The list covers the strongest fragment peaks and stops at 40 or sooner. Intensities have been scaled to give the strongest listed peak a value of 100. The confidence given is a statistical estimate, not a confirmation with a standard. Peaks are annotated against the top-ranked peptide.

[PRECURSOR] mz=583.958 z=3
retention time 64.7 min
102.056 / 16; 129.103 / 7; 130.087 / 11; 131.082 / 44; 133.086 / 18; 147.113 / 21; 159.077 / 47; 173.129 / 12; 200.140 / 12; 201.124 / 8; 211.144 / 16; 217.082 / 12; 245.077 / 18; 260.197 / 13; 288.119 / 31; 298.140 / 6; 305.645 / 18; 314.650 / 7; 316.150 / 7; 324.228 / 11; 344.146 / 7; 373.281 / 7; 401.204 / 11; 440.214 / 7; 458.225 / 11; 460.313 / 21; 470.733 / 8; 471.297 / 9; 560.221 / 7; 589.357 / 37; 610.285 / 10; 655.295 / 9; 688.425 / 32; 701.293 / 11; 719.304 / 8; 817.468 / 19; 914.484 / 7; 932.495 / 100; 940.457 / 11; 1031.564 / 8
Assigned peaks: 147.113 y1 +K | 260.197 y2 +I | 373.281 y3 +L | 460.313 y4 +S | 589.357 y5 +E | 688.425 y6 +V | 817.468 y7 +E | 932.495 y8 +D | 1031.564 y9 +V | 159.077 b2 +SA | 288.119 b3 +E | 401.204 b4 +L | 458.225 b5 +G | 719.304 b7 +C(+57.02)T | 129.103 y1-18 | 130.087 y1-17 | 914.484 y8-18 | 440.214 b5-18 | 701.293 b7-18 | 131.082 a2 | 173.129 internal-TV-28 | 201.124 internal-TV | 217.082 internal-ES | 245.077 internal-DE | 298.140 internal-TVD-18 | 316.150 internal-TVD | 344.146 internal-VDE | 102.056 E immonium
Likeliest peptide: SAELGC(+57.02)TVDEVESLIK - confident, 99%
Formula: C73H124N18O29S
Monoisotopic mass: 1748.8502 Da
Matched intensity: 80%
Backbone bonds with an ion: 13 of 15
Species: Mus musculus

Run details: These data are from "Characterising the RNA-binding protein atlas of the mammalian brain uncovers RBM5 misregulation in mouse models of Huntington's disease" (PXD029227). Source species: Mus musculus. Recorded for this sample: material: brain hemisphere dissociated cells; genotype: wild type (R6/2 littermate); treatment: UV cross-linked (254 nm); extract: oligo(dT) pull-down of RNA-bound peptides; method: Q Exactive HF, C18 nanoLC, DDA. Proteins were cut into peptides with trypsin. Spectra were acquired by HCD fragmentation.